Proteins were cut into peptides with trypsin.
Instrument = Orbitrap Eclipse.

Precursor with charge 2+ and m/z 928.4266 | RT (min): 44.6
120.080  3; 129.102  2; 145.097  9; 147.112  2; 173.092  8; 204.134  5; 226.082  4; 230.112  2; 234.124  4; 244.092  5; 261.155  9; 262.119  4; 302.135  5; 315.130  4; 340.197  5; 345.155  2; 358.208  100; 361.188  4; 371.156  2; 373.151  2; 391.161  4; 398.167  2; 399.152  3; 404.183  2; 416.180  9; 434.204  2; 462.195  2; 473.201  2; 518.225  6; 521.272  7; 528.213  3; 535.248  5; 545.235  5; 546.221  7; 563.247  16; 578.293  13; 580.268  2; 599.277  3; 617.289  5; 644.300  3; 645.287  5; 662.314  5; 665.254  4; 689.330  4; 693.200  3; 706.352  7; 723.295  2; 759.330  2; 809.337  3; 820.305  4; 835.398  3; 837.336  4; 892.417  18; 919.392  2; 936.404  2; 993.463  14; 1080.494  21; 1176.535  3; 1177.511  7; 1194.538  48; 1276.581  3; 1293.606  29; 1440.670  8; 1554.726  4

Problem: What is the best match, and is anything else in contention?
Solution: TAENFVNSTGEQGYPGGK (confidence 99%)

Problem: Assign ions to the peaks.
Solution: y1 at 147.112; y2 at 204.134; y3 at 261.155; y4 at 358.208; y5 at 521.272; y6 at 578.293; y7 at 706.352; y8 at 835.398; y9 at 892.417; y10 at 993.463; y11 at 1080.494; y12 at 1194.538; y13 at 1293.606; y14 at 1440.670; y15 at 1554.726; b2 at 173.092; b3 at 302.135; b4 at 416.180; b5 at 563.247; b6 at 662.314; y1-H2O at 129.102; y4-H2O at 340.197; y7-NH3 at 689.330; y12-H2O at 1176.535; y12-NH3 at 1177.511; y13-NH3 at 1276.581; b4-H2O at 398.167; b4-NH3 at 399.152; b5-H2O at 545.235; b5-NH3 at 546.221; b6-H2O at 644.300; b6-NH3 at 645.287; b7-NH3 at 759.330; a2 at 145.097; a5 at 535.248; int EN-H2O at 226.082; int NF-CO at 234.124; int EN at 244.092; int NF at 262.119; int AEN at 315.130; int NFV at 361.188; int ENF-H2O at 373.151; int ENF at 391.161; int AENF at 462.195; imm. F at 120.080

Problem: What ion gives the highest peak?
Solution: The peak at m/z 358.208 is assigned to y4, which represents the last 4 residues (PGGK), charge 1+.